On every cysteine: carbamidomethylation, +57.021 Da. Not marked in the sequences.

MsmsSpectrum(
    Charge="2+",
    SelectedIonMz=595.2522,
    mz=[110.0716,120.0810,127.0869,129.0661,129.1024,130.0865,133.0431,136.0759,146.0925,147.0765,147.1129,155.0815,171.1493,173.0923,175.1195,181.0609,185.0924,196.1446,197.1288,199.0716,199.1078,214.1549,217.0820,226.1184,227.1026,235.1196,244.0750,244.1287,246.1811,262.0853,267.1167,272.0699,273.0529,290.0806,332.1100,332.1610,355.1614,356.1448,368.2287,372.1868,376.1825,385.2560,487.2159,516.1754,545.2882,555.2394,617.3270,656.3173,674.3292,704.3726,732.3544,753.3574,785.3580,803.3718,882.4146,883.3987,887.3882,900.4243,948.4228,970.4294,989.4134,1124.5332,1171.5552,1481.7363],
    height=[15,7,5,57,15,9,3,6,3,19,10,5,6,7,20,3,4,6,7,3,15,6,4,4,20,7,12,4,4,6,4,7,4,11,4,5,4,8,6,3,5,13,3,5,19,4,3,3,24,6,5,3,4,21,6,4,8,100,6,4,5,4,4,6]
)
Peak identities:
175.1195  y1
385.2560  y3
545.2882  y4
674.3292  y5
803.3718  y6
900.4243  y7
290.0806  b2
516.1754  b4
368.2287  y3-17
656.3173  y5-18
785.3580  y6-18
882.4146  y7-18
883.3987  y7-17
272.0699  b2-18
262.0853  a2
199.1078  internal-PE-28
227.1026  internal-PE
356.1448  internal-PEE
133.0431  imm. C(cam)
Sequence: ECPEECPLR
Chance of being right: 99%
Mods: only the fixed ones; Formula: C47H76N14O18S2; Explained intensity: 48%; Cleavages seen: 6 of 8; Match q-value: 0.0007; Measured neutral mass: 1188.490 Da; Residues the ladder does not order: E1-C2, P7-L8

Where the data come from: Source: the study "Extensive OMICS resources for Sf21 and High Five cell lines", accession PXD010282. The study covers Spodoptera frugiperda and Trichoplusia ni. Digestion was done with trypsin. Processing: isotope clusters collapsed and converted to charge 1; other peaks left as measured.